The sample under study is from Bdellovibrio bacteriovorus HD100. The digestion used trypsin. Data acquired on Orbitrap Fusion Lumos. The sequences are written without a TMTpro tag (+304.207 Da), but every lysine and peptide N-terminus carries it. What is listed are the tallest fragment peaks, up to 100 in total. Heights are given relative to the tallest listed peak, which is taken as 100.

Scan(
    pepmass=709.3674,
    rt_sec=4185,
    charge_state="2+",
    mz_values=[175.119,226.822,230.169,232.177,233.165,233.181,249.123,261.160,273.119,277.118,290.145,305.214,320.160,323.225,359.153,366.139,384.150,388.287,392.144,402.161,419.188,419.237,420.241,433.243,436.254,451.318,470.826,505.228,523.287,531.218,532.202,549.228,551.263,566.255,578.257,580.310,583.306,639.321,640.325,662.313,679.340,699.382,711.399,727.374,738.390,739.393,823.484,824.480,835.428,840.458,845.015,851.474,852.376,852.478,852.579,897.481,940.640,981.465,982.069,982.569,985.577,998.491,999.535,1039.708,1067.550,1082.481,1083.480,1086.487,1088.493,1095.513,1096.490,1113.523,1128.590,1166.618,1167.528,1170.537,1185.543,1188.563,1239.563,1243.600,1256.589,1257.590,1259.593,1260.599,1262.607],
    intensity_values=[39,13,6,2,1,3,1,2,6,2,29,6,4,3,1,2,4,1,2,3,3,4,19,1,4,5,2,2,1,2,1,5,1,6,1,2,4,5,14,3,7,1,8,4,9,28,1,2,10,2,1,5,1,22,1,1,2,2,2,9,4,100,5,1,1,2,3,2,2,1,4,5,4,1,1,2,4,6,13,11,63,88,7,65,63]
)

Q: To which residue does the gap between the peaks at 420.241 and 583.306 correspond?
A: With a residue mass of 163.063, tyrosine (Y) matches the gap of 163.065.

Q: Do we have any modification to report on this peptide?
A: Negative.

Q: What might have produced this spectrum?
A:
1. DYGVLFEDR	0.99

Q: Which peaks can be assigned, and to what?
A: y1 +R = 175.119; y2 +D = 290.145; y3 +E = 419.188; y4 +F = 566.255; y5 +L = 679.340; y7 +GV = 835.428; y8 +Y = 998.491; b1 +D = 420.241; b2 +Y = 583.306; b3 +G = 640.325; b4 +V = 739.393; b5 +L = 852.478; b7 +FE = 1128.590; y2-NH3 = 273.119; y3-NH3 = 402.161; y4-NH3 = 549.228; y5-NH3 = 662.313; y8-NH3 = 981.465; a4 = 711.399; a5 = 824.480; LF-CO internal = 233.165; FE-CO internal = 249.123; LF internal = 261.160; FE internal = 277.118; YGV internal = 320.160; FED internal = 392.144; YGVL internal = 433.243; LFED internal = 505.228; tag ion = 305.214
Likely interfering peptide: MSGFLGSTVGKK, charge 3, m/z 708.76; its peaks: y1 = 451.318; b2 = 523.287; b3 = 580.310; b4 = 727.374; b5 = 840.458; b6 = 897.481; y3 = 940.640; y4 = 1039.708